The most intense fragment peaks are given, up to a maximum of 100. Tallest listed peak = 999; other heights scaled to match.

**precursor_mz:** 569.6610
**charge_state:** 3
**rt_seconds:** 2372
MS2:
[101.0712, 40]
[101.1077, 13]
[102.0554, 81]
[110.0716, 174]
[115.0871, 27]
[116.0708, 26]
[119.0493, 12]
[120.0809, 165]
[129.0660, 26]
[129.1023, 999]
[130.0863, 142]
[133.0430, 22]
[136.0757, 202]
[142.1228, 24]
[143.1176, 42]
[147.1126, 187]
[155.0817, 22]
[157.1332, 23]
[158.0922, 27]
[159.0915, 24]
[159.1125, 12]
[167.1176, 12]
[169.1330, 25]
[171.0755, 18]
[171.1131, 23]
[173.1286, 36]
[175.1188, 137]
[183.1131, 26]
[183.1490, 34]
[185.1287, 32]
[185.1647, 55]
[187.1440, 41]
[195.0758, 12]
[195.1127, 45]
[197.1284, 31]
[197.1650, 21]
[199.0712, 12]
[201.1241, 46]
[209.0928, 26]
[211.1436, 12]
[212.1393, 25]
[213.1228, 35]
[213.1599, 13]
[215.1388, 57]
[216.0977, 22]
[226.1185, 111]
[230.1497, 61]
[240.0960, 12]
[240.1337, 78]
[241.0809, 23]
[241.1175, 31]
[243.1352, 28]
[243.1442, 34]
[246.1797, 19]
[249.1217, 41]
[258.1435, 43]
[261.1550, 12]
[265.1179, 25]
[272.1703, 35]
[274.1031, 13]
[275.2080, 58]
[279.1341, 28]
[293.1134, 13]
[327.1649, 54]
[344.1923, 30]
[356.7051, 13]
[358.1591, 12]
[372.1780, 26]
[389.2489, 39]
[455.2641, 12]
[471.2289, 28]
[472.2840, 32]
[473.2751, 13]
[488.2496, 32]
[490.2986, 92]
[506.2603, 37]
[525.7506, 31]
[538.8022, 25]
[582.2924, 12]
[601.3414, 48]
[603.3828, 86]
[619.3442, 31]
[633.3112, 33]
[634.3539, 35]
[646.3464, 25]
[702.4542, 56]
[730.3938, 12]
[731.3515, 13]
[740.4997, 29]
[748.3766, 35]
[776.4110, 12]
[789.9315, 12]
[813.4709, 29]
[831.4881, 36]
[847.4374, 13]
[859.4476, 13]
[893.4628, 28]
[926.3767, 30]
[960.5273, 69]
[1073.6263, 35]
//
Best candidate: KEFTKLEEVLTNKK [very high, 99%]
PTMs: none
Elemental formula: C77H131N19O24
Calculated mass: 1705.9614 Da
Precursor mass error: -0.2 ppm
Bonds covered: 12 of 13
Protein match: Glutathione S-transferase omega-1 (GSTO1, P78417)
Location: 148-161
Protein's organism: Homo sapiens
Measured neutral mass: 1705.961 Da
Order not shown by the fragments: F3-T4
Peak identities: 101.1077 = a(1) | 102.0554 = immonium E | 120.0809 = immonium F | 129.1023 = y(1)-H2O | 130.0863 = y(1)-NH3 | 147.1126 = y(1) | 230.1497 = a(2) | 240.1337 = b(2)-H2O | 241.1175 = b(2)-NH3 | 258.1435 = b(2) | 275.2080 = y(2) | 344.1923 = internal TNK | 358.1591 = internal EEV | 372.1780 = internal LEE | 389.2489 = y(3) | 472.2840 = y(4)-H2O | 473.2751 = y(4)-NH3 | 488.2496 = b(4)-H2O | 490.2986 = y(4) | 506.2603 = b(4) | 603.3828 = y(5) | 634.3539 = b(5) | 702.4542 = y(6) | 789.9315 = y(13)²⁺ | 813.4709 = y(7)-H2O | 831.4881 = y(7) | 859.4476 = b(7)-NH3 | 960.5273 = y(8) | 1073.6263 = y(9)

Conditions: The sample under study is from Homo sapiens. Experimental condition: material: primary fibroblasts; treatment: interleukin 1-beta; extract: cytoplasmic fraction; method: Q Exactive, data-dependent, label-free. Protease used: trypsin. For these spectra the fragmentation method was HCD.